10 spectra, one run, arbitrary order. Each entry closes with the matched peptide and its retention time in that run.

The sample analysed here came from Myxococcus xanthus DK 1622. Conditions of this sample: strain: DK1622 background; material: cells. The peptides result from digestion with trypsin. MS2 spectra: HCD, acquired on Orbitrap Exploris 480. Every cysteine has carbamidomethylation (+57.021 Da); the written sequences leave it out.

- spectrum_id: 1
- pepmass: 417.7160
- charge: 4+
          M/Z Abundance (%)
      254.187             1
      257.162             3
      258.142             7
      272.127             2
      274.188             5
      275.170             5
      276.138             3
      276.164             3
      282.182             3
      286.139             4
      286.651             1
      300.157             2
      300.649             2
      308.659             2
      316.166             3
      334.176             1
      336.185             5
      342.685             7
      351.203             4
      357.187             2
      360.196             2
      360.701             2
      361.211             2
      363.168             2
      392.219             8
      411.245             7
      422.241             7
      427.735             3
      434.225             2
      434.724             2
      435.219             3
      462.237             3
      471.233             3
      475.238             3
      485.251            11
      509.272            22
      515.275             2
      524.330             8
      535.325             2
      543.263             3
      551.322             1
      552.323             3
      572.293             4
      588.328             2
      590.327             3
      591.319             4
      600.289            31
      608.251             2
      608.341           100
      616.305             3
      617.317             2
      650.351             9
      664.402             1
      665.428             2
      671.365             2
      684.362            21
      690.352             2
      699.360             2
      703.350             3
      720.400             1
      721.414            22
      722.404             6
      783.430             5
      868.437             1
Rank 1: AREWGVDAVCLHVR
ID confidence: 99%
Fragment matches:
* 257.162 = y2-NH3
* 274.188 = y2
* 286.139 = VDA internal
* 300.649 = b5++
* 342.685 = y5++
* 357.187 = b3
* 392.219 = y6++
* 411.245 = y3
* 427.735 = y7++
* 485.251 = y8++
* 515.275 = a4
* 524.330 = y4
* 543.263 = b4
* 572.293 = a5
* 600.289 = b5
* 671.365 = a6
* 684.362 = y5
* 699.360 = b6
* 783.430 = y6
Probably mixed in: LADALGFK (2+), giving b3 300.157, y3 351.203, y5 535.325, y6 650.351
RT (min): 21.7

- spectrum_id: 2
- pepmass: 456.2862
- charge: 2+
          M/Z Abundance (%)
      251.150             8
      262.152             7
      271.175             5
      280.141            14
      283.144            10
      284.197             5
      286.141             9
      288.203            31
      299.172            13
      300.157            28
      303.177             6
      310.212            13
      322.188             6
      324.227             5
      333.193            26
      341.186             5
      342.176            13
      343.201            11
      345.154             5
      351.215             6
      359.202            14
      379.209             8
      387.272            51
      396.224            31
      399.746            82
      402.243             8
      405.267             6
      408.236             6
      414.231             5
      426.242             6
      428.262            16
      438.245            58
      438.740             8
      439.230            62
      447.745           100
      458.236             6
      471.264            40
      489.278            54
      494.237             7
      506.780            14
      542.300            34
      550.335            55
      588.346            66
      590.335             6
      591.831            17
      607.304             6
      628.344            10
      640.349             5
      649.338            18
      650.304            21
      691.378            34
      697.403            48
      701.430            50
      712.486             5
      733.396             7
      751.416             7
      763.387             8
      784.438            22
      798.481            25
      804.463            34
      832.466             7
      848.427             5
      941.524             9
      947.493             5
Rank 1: IPLVSVAGR
ID confidence: 99%
Fragment matches:
* 303.177 = y3
* 310.212 = PLV internal
* 324.227 = b3
* 351.215 = y7++
* 399.746 = y8++
* 402.243 = y4
* 471.264 = y5-H2O
* 489.278 = y5
* 588.346 = y6
* 701.430 = y7
* 798.481 = y8
Probably mixed in: ADVAAHITGTVWK (3+), giving b3 286.141, y2 333.193, y6 691.378, y7 804.463, y8 941.524
RT (min): 22.5

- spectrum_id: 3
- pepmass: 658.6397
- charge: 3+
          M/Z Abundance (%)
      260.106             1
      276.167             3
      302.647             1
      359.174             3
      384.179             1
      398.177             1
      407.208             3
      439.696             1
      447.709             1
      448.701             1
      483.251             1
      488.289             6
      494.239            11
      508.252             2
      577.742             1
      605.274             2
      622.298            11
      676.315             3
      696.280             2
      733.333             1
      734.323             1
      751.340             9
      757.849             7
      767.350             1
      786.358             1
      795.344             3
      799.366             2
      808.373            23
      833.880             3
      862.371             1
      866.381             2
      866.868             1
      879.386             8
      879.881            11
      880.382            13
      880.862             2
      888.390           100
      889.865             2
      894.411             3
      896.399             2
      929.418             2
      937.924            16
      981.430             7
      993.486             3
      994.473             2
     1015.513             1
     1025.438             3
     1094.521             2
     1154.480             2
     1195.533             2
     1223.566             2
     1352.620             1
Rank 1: VVCTYRDVTEEQSMTR
ID confidence: 99%
Fragment matches:
* 260.106 = VC internal
* 276.167 = y2
* 302.647 = y5-H2O++
* 359.174 = b3
* 407.208 = y3
* 447.709 = b7++
* 494.239 = y4
* 605.274 = b5-H2O
* 622.298 = y5
* 676.315 = y11++
* 733.333 = y6-H2O
* 734.323 = y6-NH3
* 751.340 = y6
* 757.849 = y12++
* 799.366 = y13-H2O++
* 808.373 = y13++
* 862.371 = y7-H2O
* 879.386 = y14-H2O++
* 879.881 = y14-NH3++
* 880.382 = y7
* 888.390 = y14++
* 894.411 = b7
* 929.418 = y15-NH3++
* 937.924 = y15++
* 981.430 = y8
* 993.486 = b8
* 1094.521 = b9
* 1195.533 = y10
* 1223.566 = b10
* 1352.620 = b11
RT (min): 15.5

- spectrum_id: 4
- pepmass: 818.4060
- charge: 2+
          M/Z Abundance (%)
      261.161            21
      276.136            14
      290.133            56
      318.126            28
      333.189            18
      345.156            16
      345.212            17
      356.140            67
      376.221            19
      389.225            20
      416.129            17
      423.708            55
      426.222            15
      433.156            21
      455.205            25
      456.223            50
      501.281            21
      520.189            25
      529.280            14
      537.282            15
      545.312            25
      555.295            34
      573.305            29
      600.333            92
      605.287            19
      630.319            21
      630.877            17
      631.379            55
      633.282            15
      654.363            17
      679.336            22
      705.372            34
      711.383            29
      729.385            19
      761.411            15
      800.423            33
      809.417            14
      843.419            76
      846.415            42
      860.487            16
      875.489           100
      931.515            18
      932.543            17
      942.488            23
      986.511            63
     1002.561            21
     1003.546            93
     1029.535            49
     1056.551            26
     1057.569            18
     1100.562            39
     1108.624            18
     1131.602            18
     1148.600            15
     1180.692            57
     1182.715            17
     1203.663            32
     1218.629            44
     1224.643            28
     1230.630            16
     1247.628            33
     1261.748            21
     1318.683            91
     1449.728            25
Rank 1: WMDSIQGLDTLQTK
ID confidence: 99%
Fragment matches:
* 290.133 = a2
* 318.126 = b2
* 376.221 = y3
* 433.156 = b3
* 520.189 = b4
* 705.372 = y6
* 875.489 = y8
* 986.511 = y9-NH3
* 1003.546 = y9
* 1203.663 = y11
* 1318.683 = y12
* 1449.728 = y13
RT (min): 29.2

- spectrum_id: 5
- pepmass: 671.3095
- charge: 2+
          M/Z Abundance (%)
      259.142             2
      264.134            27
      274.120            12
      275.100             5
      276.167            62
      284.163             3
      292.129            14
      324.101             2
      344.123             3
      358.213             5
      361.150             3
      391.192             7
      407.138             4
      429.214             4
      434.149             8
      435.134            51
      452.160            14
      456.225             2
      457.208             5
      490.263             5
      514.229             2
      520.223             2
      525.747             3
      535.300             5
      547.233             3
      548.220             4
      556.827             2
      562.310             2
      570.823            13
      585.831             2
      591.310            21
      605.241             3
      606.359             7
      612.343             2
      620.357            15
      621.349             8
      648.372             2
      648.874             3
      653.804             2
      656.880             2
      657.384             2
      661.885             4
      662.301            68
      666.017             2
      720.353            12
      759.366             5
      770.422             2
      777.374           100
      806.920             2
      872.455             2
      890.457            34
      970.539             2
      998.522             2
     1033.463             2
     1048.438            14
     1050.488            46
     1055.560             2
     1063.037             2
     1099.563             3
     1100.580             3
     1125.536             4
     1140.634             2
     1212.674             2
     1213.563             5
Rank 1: QYCIGETVDTR
ID confidence: 99%
Fragment matches:
* 259.142 = y2-NH3
* 264.134 = a2
* 274.120 = b2-H2O
* 275.100 = b2-NH3
* 276.167 = y2
* 292.129 = b2
* 324.101 = YC internal
* 391.192 = y3
* 434.149 = b3-H2O
* 435.134 = b3-NH3
* 452.160 = b3
* 490.263 = y4
* 525.747 = y9++
* 547.233 = b4-H2O
* 548.220 = b4-NH3
* 591.310 = y5
* 605.241 = b5-NH3
* 662.301 = precursor-H2O++
* 720.353 = y6
* 759.366 = y7-H2O
* 777.374 = y7
* 872.455 = y8-H2O
* 890.457 = y8
* 1033.463 = y9-NH3
* 1048.438 = b9-H2O
* 1050.488 = y9
* 1213.563 = y10
RT (min): 17.3

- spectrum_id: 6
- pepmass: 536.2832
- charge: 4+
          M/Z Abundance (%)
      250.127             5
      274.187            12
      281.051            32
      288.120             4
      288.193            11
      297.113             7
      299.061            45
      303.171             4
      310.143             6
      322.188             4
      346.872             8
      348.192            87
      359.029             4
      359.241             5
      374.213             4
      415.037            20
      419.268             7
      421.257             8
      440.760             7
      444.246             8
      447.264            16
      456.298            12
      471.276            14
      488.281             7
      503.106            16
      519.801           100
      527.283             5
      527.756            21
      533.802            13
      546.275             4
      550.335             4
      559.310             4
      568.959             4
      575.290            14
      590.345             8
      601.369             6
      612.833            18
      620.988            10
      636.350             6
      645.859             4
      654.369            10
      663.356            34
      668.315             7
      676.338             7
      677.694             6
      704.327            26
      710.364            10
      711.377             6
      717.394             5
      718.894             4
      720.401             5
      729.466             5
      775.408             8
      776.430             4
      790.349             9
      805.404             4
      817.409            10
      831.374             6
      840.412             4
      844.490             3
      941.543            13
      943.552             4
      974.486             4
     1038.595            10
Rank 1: KISDMELTGEPPDKIELAR
ID confidence: 99%
Fragment matches:
* 288.120 = TGE internal
* 310.143 = PPD internal
* 346.872 = y9+++
* 359.241 = y3
* 444.246 = b4
* 471.276 = y8++
* 488.281 = y4
* 519.801 = y9++
* 575.290 = b5
* 601.369 = y5
* 612.833 = y11++
* 663.356 = y12++
* 676.338 = a6
* 704.327 = b6
* 711.377 = y13-NH3++
* 729.466 = y6
* 775.408 = y14-H2O++
* 817.409 = b7
* 844.490 = y7
* 941.543 = y8
* 1038.595 = y9
RT (min): 22.7

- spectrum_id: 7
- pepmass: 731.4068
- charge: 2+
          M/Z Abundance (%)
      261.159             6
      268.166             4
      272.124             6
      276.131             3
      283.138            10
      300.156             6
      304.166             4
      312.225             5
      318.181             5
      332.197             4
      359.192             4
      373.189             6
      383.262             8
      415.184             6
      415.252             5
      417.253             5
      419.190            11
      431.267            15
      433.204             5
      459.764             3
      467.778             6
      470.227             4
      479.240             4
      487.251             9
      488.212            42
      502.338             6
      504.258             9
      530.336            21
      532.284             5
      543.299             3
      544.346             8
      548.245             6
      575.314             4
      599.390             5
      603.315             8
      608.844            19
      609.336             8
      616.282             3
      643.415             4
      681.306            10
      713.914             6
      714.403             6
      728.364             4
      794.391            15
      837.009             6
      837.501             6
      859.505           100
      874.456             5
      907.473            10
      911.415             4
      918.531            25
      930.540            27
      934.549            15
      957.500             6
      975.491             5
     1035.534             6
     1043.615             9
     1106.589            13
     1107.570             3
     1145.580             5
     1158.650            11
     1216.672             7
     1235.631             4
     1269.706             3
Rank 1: FGVDLAPYPTLLR
ID confidence: 99%
Fragment matches:
* 272.124 = GVD internal
* 300.156 = DLA internal
* 304.166 = b3
* 419.190 = b4
* 502.338 = y4
* 532.284 = b5
* 599.390 = y5
* 603.315 = b6
* 859.505 = y7
* 930.540 = y8
* 1043.615 = y9
* 1158.650 = y10
* 1269.706 = b12-H2O
Probably mixed in: TKEDLTSVTLAQIIFEEEK (3+), giving b3 359.192, y5 681.306, y6 794.391, b8 874.456, y7 907.473, y8 1035.534
RT (min): 35.3

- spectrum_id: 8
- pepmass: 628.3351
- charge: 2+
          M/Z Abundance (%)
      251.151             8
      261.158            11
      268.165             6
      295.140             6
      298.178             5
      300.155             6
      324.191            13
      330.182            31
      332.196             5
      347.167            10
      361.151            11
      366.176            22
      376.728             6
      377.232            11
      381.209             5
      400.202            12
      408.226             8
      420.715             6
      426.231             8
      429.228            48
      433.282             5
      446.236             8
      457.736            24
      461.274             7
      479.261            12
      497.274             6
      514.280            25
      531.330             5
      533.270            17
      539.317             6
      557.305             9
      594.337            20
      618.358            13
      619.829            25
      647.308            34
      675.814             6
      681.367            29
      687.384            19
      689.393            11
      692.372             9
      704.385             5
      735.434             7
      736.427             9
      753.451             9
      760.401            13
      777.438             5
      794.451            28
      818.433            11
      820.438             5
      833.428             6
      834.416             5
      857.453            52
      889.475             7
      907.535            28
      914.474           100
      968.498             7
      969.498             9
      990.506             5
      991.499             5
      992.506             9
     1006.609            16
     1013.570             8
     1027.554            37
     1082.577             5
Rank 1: EVLGPLNSVGDR
ID confidence: 99%
Fragment matches:
* 268.165 = LGP internal
* 324.191 = b3-H2O
* 347.167 = y3
* 381.209 = b4-H2O
* 420.715 = y8-NH3++
* 429.228 = y8++
* 446.236 = y4
* 457.736 = y9++
* 514.280 = y10++
* 533.270 = y5
* 619.829 = precursor-NH3++
* 647.308 = y6
* 760.401 = y7
* 857.453 = y8
* 914.474 = y9
* 1027.554 = y10
RT (min): 22.5

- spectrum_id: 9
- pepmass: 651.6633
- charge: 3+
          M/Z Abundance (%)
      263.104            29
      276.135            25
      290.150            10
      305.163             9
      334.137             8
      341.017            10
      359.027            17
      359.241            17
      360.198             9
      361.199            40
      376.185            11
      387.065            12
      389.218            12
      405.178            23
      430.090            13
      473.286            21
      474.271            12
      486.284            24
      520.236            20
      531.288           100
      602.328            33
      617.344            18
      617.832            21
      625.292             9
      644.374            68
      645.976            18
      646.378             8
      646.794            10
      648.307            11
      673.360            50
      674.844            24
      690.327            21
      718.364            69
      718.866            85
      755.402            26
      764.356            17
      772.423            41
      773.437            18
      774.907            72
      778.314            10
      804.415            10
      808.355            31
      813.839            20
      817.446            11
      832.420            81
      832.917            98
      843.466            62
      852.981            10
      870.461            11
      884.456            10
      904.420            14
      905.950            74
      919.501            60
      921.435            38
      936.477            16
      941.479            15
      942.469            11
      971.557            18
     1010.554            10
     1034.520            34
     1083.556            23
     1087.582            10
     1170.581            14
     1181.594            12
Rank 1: AAFDLSDFDKGLAELNAR
ID confidence: 99%
Fragment matches:
* 290.150 = b3
* 334.137 = AFD internal
* 360.198 = y3
* 376.185 = FDL internal
* 405.178 = b4
* 473.286 = y4
* 486.284 = y9++
* 602.328 = y5
* 617.344 = y11++
* 645.976 = precursor-NH3+++
* 673.360 = y6
* 674.844 = y12++
* 718.364 = y13++
* 718.866 = y13++ iso1
* 774.907 = y14++
* 832.420 = y15++
* 832.917 = y15++ iso1
* 843.466 = y8
* 905.950 = y16++
* 941.479 = y17++
* 971.557 = y9
Probably mixed in: AKESYNDLIFQLGDLAR (3+), giving y3 359.241, y4 474.271, y5 531.288, y6 644.374, y8 919.501, b8 921.435, b9 1034.520
RT (min): 34.2

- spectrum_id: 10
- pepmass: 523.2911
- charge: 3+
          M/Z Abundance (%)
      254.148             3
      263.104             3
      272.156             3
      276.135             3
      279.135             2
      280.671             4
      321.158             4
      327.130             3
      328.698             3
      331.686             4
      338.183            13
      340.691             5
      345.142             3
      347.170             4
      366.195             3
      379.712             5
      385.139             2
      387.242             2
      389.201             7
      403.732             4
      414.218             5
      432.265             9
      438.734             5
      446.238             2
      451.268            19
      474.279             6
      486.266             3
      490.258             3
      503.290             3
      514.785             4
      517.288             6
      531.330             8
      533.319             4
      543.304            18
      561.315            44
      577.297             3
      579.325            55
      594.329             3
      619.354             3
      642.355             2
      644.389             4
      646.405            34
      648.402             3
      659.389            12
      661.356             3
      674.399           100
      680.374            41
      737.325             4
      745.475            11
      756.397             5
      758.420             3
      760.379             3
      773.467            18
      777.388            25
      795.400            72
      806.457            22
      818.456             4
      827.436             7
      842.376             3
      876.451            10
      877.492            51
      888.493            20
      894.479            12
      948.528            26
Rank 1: RLGFSLVDTGAIYR
ID confidence: 99%
Fragment matches:
* 272.156 = b5-H2O++
* 321.158 = y2-NH3
* 328.698 = b6-H2O++
* 331.686 = y6-H2O++
* 338.183 = y2
* 340.691 = y6++
* 345.142 = DTGA internal
* 389.201 = y7-H2O++
* 438.734 = y8-H2O++
* 451.268 = y3
* 474.279 = b4
* 486.266 = b9-H2O++
* 514.785 = b10-H2O++
* 517.288 = precursor-H2O+++
* 533.319 = a5
* 543.304 = b5-H2O
* 561.315 = b5
* 579.325 = y5
* 646.405 = a6
* 674.399 = b6
* 680.374 = y6
* 745.475 = a7
* 773.467 = b7
* 777.388 = y7-H2O
* 795.400 = y7
* 876.451 = y8-H2O
* 888.493 = b8
RT (min): 28.1